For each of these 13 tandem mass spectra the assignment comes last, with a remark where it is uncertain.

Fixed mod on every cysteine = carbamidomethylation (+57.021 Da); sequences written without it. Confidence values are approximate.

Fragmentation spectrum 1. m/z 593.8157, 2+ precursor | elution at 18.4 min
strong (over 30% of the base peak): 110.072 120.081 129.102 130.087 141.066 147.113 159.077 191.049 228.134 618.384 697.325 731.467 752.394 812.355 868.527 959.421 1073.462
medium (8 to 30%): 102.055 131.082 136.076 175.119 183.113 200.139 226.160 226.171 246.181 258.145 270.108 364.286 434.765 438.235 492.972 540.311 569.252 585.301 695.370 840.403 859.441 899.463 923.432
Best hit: (carb)-M(ox)QHITGLTVK [good, 90%]
Theoretical neutral mass: 1185.6176 Da | Precursor mass error: -0.6 ppm | Bond coverage: 7 of 9 | Protein: Prolyl 4-hydroxylase subunit alpha-2 (P4ha2, Q60716)
Assignments: 110.072 [imm. H] | 129.102 [y1-18] | 130.087 [y1-17] | 147.113 [y1] | 191.049 [b1] | 246.181 [y2] | 434.765 [y8^2] | 569.252 [b4] | 585.301 [prec-17^2] | 618.384 [y6] | 731.467 [y7] | 840.403 [b7] | 868.527 [y8]

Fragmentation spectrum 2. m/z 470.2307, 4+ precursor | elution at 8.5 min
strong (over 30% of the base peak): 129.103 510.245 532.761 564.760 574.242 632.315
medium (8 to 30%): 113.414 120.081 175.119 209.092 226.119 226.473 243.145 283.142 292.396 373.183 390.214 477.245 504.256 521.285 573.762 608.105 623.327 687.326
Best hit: NKFNQVESDKLHM(ox)DR at M+1 [firm, 98%]
Theoretical neutral mass: 1875.8897 Da | Bond coverage: 8 of 14 | Protein: Polypeptide N-acetylgalactosaminyltransferase 2 (Galnt2, Q6PB93)
Assignments: 120.081 [imm. F] | 175.119 [y1] | 226.119 [b2-17] | 243.145 [b2] | 373.183 [b3-17] | 390.214 [b3] | 504.256 [b4] | 510.245 [y4-64] | 564.760 [y9-18^2] | 573.762 [y9^2] | 574.242 [y4] | 623.327 [y5-64] | 632.315 [b5] | 687.326 [y5]

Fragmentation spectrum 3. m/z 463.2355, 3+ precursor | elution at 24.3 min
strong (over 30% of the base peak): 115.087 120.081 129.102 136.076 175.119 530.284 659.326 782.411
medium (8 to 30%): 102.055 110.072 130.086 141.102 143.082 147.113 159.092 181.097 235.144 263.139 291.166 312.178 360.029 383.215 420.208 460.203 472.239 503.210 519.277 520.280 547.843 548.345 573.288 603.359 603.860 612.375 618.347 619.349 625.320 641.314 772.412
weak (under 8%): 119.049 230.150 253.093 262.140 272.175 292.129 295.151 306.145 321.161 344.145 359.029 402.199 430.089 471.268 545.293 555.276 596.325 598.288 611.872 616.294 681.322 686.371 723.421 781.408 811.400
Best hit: (carb)-TKDDIIEFAHR [good, 90%]
Theoretical neutral mass: 1386.6892 Da | Precursor mass error: -3.2 ppm | Bond coverage: 7 of 10 | Protein: Protein disulfide-isomerase TMX3 (Tmx3, Q8BXZ1)
Assignments: 102.055 [imm. E] | 110.072 [imm. H] | 120.081 [imm. F] | 175.119 [y1] | 295.151 [y2-17] | 312.178 [y2] | 321.161 [y5-18^2] | 344.145 [internal DDI] | 383.215 [y3] | 472.239 [internal KDDI] | 503.210 [b4] | 530.284 [y4] | 598.288 [b5-18] | 616.294 [b5] | 641.314 [y5-18] | 659.326 [y5] | 772.412 [y6]

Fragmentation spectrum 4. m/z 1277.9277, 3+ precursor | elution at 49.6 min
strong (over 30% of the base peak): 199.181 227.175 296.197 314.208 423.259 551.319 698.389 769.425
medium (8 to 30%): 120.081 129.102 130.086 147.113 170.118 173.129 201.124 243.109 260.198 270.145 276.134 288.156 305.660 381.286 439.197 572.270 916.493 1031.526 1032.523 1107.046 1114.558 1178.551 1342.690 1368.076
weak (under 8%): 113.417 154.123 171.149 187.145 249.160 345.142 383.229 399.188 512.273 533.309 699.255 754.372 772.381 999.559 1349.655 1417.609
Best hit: LISLSEQNLVDCSHAQGNQGCN(deam)GGLM(ox)DFAFQYIK [tentative, 45%]; or LISLSEQNLVDCSHAQGNQGCNGGLM(ox)DFAFQYIK at M+1 [speculative, 25%]; or LISLSEQNLVDCSHAQGN(deam)QGCNGGLM(ox)DFAFQYIK [speculative, 10%]
Deamidation and a 13C precursor both add about 1 Da.
Protein: Procathepsin L (Ctsl, P06797)
Assignments for the first candidate: 120.081 [imm. F] | 129.102 [y1-18] | 130.086 [y1-17] | 147.113 [y1] | 173.129 [internal IS-28] | 199.181 [a2] | 201.124 [internal IS] | 227.175 [b2] | 243.109 [internal QN] | 260.198 [y2] | 270.145 [internal SLS-18] | 276.134 [internal FQ] | 288.156 [internal SLS] | 296.197 [b3-18] | 314.208 [b3] | 345.142 [internal SEQ] | 423.259 [y3] | 439.197 [internal FQY] | 533.309 [y4-18] | 551.319 [y4] | 698.389 [y5] | 769.425 [y6] | 916.493 [y7] | 1031.526 [y8] | 1114.558 [y9-64] | 1178.551 [y9] | 1368.076 [y24^2] | 1417.609 [y25^2]

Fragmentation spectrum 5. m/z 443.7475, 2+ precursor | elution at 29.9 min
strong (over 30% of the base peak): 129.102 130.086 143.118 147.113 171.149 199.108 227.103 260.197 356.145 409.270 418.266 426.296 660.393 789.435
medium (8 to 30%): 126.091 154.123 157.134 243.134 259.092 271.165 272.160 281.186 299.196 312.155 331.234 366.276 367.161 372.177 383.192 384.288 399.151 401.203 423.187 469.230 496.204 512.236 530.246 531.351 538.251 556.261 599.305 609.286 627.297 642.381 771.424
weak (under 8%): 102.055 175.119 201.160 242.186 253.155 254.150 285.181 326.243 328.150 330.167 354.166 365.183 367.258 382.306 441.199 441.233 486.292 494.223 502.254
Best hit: PEELSAIK [firm, 99%]
Theoretical neutral mass: 885.4807 Da | Precursor mass error: -0.3 ppm | Bond coverage: 7 of 7 | Protein: Annexin A5 (Anxa5, P48036)
Assignments: 102.055 [imm. E] | 129.102 [y1-18] | 130.086 [y1-17] | 147.113 [y1] | 199.108 [a2] | 227.103 [b2] | 242.186 [y2-18] | 243.134 [internal EL] | 254.150 [internal LSA-18] | 259.092 [internal EE] | 260.197 [y2] | 272.160 [internal LSA] | 312.155 [internal ELS-18] | 328.150 [a3] | 330.167 [internal ELS] | 331.234 [y3] | 354.166 [internal EEL-18] | 356.145 [b3] | 372.177 [internal EEL] | 401.203 [internal ELSA] | 418.266 [y4] | 441.233 [a4] | 469.230 [b4] | 531.351 [y5] | 538.251 [b5-18] | 556.261 [b5] | 599.305 [a6] | 609.286 [b6-18] | 627.297 [b6] | 642.381 [y6-18] | 660.393 [y6] | 771.424 [y7-18] | 789.435 [y7]

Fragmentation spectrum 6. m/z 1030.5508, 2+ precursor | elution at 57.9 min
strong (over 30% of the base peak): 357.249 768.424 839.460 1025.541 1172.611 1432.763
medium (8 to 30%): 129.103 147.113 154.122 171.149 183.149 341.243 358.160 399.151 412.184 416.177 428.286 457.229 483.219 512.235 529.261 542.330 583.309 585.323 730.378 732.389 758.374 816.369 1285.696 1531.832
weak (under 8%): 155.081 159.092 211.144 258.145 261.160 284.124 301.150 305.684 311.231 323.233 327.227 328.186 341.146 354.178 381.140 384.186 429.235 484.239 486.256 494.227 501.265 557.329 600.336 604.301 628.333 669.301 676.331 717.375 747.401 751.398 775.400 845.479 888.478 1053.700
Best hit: K(carb)EDLVFIFWAPENAPLK [tentative, 55%]; or (carb)-KEDLVFIFWAPENAPLK [speculative, 30%]
Too few site-determining ions to place the modification firmly.
Protein: Cofilin-1 (Cfl1, P18760)
Assignments for the first candidate: 129.103 [y1-18] | 147.113 [y1] | 159.092 [imm. W] | 183.149 [internal PL-28] | 211.144 [internal PL] | 261.160 [internal FI] | 284.124 [b2-17] | 301.150 [b2] | 328.186 [internal DLV] | 341.146 [internal PEN] | 357.249 [y3] | 358.160 [internal EDL] | 399.151 [b3-17] | 412.184 [internal APEN] | 416.177 [b3] | 428.286 [y4] | 457.229 [internal EDLV] | 501.265 [a4] | 512.235 [b4-17] | 529.261 [b4] | 542.330 [y5] | 600.336 [a5] | 628.333 [b5] | 747.401 [a6] | 751.398 [y7-17] | 758.374 [b6-17] | 768.424 [y7] | 775.400 [b6] | 839.460 [y8] | 888.478 [b7] | 1025.541 [y9] | 1172.611 [y10] | 1285.696 [y11] | 1432.763 [y12] | 1531.832 [y13]

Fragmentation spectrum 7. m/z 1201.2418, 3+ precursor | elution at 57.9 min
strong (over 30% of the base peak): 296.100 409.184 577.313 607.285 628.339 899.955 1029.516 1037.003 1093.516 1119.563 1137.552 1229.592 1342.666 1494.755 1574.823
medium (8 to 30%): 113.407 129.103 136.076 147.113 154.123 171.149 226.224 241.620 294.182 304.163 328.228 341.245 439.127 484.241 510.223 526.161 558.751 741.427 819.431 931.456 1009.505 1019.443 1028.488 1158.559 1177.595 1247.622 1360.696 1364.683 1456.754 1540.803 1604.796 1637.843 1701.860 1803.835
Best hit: (carb)-DHLPTPGEEPLILMCGPPPM(ox)IQFACLPNLER [good, 90%]
Theoretical neutral mass: 3600.7237 Da | Precursor mass error: -5.6 ppm | Bond coverage: 16 of 30 | Protein: NADH-cytochrome b5 reductase 3 (Cyb5r3, Q9DCN2)
Assignments: 296.100 [b2] | 304.163 [y2] | 409.184 [b3] | 510.223 [b9^2] | 558.751 [b10^2] | 607.285 [b5] | 628.339 [y5] | 741.427 [y6] | 899.955 [y15^2] | 1019.443 [b9] | 1119.563 [y9] | 1229.592 [b11] | 1247.622 [y10] | 1342.666 [b12] | 1360.696 [y11] | 1540.803 [y13-64] | 1604.796 [y13] | 1637.843 [y14-64] | 1701.860 [y14] | 1803.835 [b16]

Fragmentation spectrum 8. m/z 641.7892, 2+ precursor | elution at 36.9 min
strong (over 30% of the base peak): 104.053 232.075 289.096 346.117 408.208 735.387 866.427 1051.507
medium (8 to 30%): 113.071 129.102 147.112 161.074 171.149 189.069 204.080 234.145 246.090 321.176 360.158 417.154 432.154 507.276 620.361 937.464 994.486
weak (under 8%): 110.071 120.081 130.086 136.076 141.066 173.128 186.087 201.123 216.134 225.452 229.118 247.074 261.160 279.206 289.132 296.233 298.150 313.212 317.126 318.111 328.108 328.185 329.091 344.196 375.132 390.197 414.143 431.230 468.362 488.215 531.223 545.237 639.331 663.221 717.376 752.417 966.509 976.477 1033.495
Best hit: (carb)-GMGGAMDLVSSSK [good, 85%]
Theoretical neutral mass: 1281.5693 Da | Precursor mass error: -4.3 ppm | Bond coverage: 11 of 12 | Protein: Succinyl-CoA:3-ketoacid coenzyme A transferase 1, mitochondrial (Oxct1, Q9D0K2)
Assignments: 104.053 [imm. M] | 129.102 [y1-18] | 130.086 [y1-17] | 147.112 [y1] | 161.074 [internal MG-28] | 186.087 [internal GGA] | 189.069 [internal MG] | 201.123 [internal DL-28] | 204.080 [a2] | 216.134 [y2-18] | 229.118 [internal DL] | 232.075 [b2] | 234.145 [y2] | 246.090 [internal MGG] | 247.074 [internal MD] | 289.096 [b3] | 317.126 [internal MGGA] | 318.111 [internal AMD] | 321.176 [y3] | 328.108 [b4-18] | 328.185 [internal DLV] | 346.117 [b4] | 360.158 [internal MDL] | 375.132 [internal GAMD] | 390.197 [y4-18] | 408.208 [y4] | 417.154 [b5] | 507.276 [y5] | 620.361 [y6] | 663.221 [b7] | 717.376 [y7-18] | 735.387 [y7] | 866.427 [y8] | 937.464 [y9] | 976.477 [y10-18] | 994.486 [y10] | 1033.495 [y11-18] | 1051.507 [y11]

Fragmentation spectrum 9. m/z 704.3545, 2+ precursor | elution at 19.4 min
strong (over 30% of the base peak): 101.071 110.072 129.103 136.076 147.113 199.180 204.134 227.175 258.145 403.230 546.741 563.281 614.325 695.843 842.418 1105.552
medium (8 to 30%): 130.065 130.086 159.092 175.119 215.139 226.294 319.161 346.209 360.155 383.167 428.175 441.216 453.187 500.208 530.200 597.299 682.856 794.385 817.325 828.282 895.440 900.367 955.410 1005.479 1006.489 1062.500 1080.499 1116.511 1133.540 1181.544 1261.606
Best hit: (carb)-RAEITPMYGAQK [fair, 75%]
Assignments: 101.071 [imm. Q] | 129.103 [y1-18] | 130.086 [y1-17] | 136.076 [imm. Y] | 147.113 [y1] | 215.139 [internal IT] | 258.145 [y2-17] | 346.209 [y3] | 383.167 [b3-17] | 403.230 [y4] | 597.299 [b5-17] | 614.325 [b5] | 695.843 [prec-17^2] | 794.385 [y7] | 842.418 [b7] | 895.440 [y8] | 1005.479 [b8] | 1006.489 [b8 13C] | 1062.500 [b9] | 1105.552 [a10] | 1116.511 [b10-17] | 1133.540 [b10] | 1261.606 [b11]

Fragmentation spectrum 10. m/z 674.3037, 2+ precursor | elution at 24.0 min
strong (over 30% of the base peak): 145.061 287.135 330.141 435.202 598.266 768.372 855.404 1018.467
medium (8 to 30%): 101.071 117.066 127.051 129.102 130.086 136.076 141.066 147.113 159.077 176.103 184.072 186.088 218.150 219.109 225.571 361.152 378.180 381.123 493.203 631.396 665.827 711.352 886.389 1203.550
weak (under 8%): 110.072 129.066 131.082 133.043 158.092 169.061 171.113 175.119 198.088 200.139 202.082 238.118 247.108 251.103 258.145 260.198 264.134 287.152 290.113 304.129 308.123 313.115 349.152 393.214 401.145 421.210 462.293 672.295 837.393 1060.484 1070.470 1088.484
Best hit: (carb)-TGQYSGIYGCAK [good, 90%]
Theoretical neutral mass: 1346.5925 Da | Precursor mass error: +0.3 ppm | Bond coverage: 11 of 11 | Protein: Mitochondrial adenyl nucleotide antiporter SLC25A24 (Slc25a24, Q8BMD8)
Assignments: 101.071 [imm. Q] | 117.066 [a1] | 129.102 [y1-18] | 130.086 [y1-17] | 133.043 [imm. C(cam)] | 136.076 [imm. Y] | 145.061 [b1] | 147.113 [y1] | 158.092 [internal GQ-28] | 171.113 [internal GI] | 184.072 [b2-18] | 186.088 [internal GQ] | 200.139 [y2-18] | 202.082 [b2] | 218.150 [y2] | 251.103 [internal YS] | 258.145 [internal SGI] | 290.113 [internal YSG-18] | 308.123 [internal YSG] | 313.115 [b3-17] | 330.141 [b3] | 349.152 [internal GQY] | 361.152 [y3-17] | 378.180 [y3] | 381.123 [internal YGC] | 421.210 [internal YSGI] | 435.202 [y4] | 493.203 [b4] | 598.266 [y5] | 711.352 [y6] | 768.372 [y7] | 837.393 [y8-18] | 855.404 [y8] | 1018.467 [y9] | 1203.550 [y11]

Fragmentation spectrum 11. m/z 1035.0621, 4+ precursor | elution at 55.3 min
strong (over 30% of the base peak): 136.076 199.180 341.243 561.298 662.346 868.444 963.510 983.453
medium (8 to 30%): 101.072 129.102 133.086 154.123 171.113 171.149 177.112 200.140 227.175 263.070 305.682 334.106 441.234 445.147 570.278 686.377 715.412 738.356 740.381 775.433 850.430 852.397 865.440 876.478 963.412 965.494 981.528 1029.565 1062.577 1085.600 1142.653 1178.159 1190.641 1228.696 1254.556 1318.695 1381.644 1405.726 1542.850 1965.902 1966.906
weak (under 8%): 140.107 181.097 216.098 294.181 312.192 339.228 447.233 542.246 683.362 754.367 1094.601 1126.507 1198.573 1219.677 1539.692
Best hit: AKNEPVDRPPVLLIAN(deam)SQNILATYLSGAQVSTITPTSTR [tentative, 40%]; or AKNEPVDRPPVLLIANSQN(deam)ILATYLSGAQVSTITPTSTR [speculative, 30%]; or AKNEPVDRPPVLLIANSQ(deam)NILATYLSGAQVSTITPTSTR [speculative, 10%]
Too few site-determining ions to place the modification firmly.
Assignments for the first candidate: 101.072 [imm. Q] | 136.076 [imm. Y] | 199.180 [internal LL-28] | 200.140 [b2] | 216.098 [internal SQ] | 227.175 [internal LL] | 294.181 [internal PPV] | 312.192 [internal ITP] | 447.233 [b8-17^2] | 561.298 [y5] | 662.346 [y6] | 715.412 [b13^2] | 754.367 [b7] | 775.433 [y7] | 876.478 [y8] | 963.510 [y9] | 1029.565 [b19^2] | 1062.577 [y10] | 1142.653 [b21^2] | 1178.159 [b22^2] | 1190.641 [y11] | 1219.677 [b23-18^2] | 1228.696 [b23^2] | 1318.695 [y13] | 1405.726 [y14]

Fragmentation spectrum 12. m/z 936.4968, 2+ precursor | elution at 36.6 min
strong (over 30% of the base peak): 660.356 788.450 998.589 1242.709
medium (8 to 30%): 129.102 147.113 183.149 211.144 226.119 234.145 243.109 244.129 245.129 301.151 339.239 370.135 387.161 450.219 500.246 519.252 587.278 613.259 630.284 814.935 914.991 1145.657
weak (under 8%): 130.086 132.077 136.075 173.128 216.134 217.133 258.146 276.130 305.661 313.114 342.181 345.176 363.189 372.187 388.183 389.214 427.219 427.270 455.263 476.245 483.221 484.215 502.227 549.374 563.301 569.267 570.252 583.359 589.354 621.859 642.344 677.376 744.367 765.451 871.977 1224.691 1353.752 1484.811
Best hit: (carb)-SIGSNQPFPIKPLSESK [good, 90%]
Theoretical neutral mass: 1870.9789 Da | Precursor mass error: +0.1 ppm | Bond coverage: 14 of 16 | Protein: Palmitoyltransferase ZDHHC20 (Zdhhc20, Q5Y5T1)
Assignments: 129.102 [y1-18] | 130.086 [y1-17] | 147.113 [y1] | 183.149 [internal PI-28] | 211.144 [internal PI] | 216.134 [a2] | 217.133 [internal PF-28] | 226.119 [b2-18] | 234.145 [y2] | 243.109 [internal NQ] | 244.129 [b2] | 245.129 [internal PF] | 258.146 [internal IGS] | 301.151 [b3] | 339.239 [internal PIK] | 342.181 [internal PFP] | 345.176 [y3-18] | 363.189 [y3] | 372.187 [internal IGSN] | 387.161 [internal GSNQ] | 388.183 [b4] | 427.219 [internal PLSE] | 450.219 [y4] | 455.263 [internal PFPI] | 484.215 [b5-18] | 502.227 [b5] | 549.374 [internal PIKPL] | 563.301 [y5] | 583.359 [internal PFPIK] | 613.259 [b6-17] | 621.859 [y11^2] | 630.284 [b6] | 642.344 [y6-18] | 660.356 [y6] | 677.376 [y12-17^2] | 788.450 [y7] | 814.935 [y15^2] | 998.589 [y9] | 1145.657 [y10] | 1224.691 [y11-18] | 1242.709 [y11] | 1353.752 [y12-17] | 1484.811 [y13]

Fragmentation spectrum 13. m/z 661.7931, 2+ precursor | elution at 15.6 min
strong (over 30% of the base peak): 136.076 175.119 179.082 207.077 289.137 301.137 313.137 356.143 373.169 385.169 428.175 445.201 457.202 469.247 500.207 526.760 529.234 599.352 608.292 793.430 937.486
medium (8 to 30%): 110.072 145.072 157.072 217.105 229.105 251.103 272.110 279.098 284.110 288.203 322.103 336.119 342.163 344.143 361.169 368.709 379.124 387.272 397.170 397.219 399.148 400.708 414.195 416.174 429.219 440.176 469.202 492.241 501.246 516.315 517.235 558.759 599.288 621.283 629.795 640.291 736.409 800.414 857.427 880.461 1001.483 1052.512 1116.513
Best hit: (carb)-YDGSGHM(ox)EVLR [good, 90%]
Theoretical neutral mass: 1321.5721 Da | Precursor mass error: -0.3 ppm | Bond coverage: 9 of 10 | Protein: Prolow-density lipoprotein receptor-related protein 1 (Lrp1, Q91ZX7)
Assignments: 110.072 [imm. H] | 136.076 [imm. Y] | 175.119 [y1] | 179.082 [a1] | 207.077 [b1] | 288.203 [y2] | 322.103 [b2] | 368.709 [y6-64^2] | 379.124 [b3] | 387.272 [y3] | 397.219 [y7-64^2] | 400.708 [y6^2] | 429.219 [y7^2] | 469.247 [y9-64^2] | 492.241 [y9-18^2] | 501.246 [y9^2] | 516.315 [y4] | 526.760 [y10-64^2] | 558.759 [y10^2] | 599.352 [y5-64] | 629.795 [prec-64^2] | 736.409 [y6-64] | 793.430 [y7-64] | 800.414 [y6] | 857.427 [y7] | 880.461 [y8-64] | 937.486 [y9-64] | 1001.483 [y9] | 1052.512 [y10-64] | 1116.513 [y10]

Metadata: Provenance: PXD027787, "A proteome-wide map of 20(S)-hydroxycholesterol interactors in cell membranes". The origin of the sample is Mus musculus. Conditions of this sample: strain: NIH3T3; material: cell lysate; extract: biotinylated 20(S)-hydroxycholesterol probe pulldown. Proteolytic enzyme: trypsin. Peptides were fragmented with HCD.